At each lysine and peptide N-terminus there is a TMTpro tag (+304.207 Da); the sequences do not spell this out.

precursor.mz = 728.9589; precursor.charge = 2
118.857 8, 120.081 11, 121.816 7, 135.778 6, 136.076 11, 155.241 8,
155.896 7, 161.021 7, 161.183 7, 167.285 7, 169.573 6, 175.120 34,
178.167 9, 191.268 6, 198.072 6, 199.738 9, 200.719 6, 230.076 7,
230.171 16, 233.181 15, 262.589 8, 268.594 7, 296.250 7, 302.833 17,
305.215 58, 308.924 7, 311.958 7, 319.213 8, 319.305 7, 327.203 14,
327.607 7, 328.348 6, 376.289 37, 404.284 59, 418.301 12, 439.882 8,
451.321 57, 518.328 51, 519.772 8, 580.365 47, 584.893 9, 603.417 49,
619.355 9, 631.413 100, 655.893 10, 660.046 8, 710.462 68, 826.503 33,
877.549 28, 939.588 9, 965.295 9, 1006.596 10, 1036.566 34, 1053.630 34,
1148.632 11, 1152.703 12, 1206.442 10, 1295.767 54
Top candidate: VNLVFEK
Confidence: 0.95
Modifications: only the fixed ones | Bonds covered: 5 of 6 | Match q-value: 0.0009 | Protein match: Cingulin-like protein 1 (Cgnl1, Q6AW69) | Residues: 574-580 | Taxon: Mus musculus | Order not fixed by the main ion series: V4-F5
Peak identities:
118.857 8 [?], 120.081 11 [F immonium], 121.816 7 [?], 135.778 6 [?], 136.076 11 [?], 155.241 8 [?],
155.896 7 [?], 161.021 7 [?], 161.183 7 [?], 167.285 7 [?], 169.573 6 [?], 175.120 34 [?],
178.167 9 [?], 191.268 6 [?], 198.072 6 [?], 199.738 9 [?], 200.719 6 [?], 230.076 7 [?],
230.171 16 [?], 233.181 15 [?], 262.589 8 [?], 268.594 7 [?], 296.250 7 [?], 302.833 17 [?],
305.215 58 [tag ion], 308.924 7 [?], 311.958 7 [?], 319.213 8 [?], 319.305 7 [?], 327.203 14 [NLV internal],
327.607 7 [?], 328.348 6 [?], 376.289 37 [a1], 404.284 59 [b1], 418.301 12 [?], 439.882 8 [?],
451.321 57 [y1], 518.328 51 [b2], 519.772 8 [?], 580.365 47 [y2], 584.893 9 [?], 603.417 49 [a3],
619.355 9 [?], 631.413 100 [b3], 655.893 10 [?], 660.046 8 [?], 710.462 68 [?], 826.503 33 [y4],
877.549 28 [b5], 939.588 9 [y5], 965.295 9 [?], 1006.596 10 [b6], 1036.566 34 [?], 1053.630 34 [y6],
1148.632 11 [?], 1152.703 12 [?], 1206.442 10 [?], 1295.767 54 [?]

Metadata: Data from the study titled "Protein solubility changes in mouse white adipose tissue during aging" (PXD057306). The biological material was derived from Mus musculus. Conditions of this sample: run type: fraction series; material: white adipose tissue; fraction: basic pH reverse phase fraction 40. Proteins were subjected to digestion with trypsin. Acquisition: HCD on Q Exactive HF.